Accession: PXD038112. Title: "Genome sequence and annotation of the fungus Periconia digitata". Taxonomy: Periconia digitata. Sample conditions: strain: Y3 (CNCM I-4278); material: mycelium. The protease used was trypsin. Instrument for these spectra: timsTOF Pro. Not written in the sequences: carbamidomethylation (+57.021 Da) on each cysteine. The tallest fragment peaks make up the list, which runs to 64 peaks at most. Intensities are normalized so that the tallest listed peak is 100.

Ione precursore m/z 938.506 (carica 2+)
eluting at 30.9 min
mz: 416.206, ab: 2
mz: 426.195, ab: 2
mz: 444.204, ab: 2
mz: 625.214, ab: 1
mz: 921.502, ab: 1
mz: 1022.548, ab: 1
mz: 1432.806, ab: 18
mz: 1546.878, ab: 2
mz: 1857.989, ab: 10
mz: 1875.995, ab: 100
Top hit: EGGSIPVTLTFQEELKK
Conf.: 0.60
Measured neutral mass: 1874.997 Da
Peak assignments:
921.502  y7
1022.548  y8
1432.806  y12
444.204  b5
426.195  b5-H2O
1875.995  prec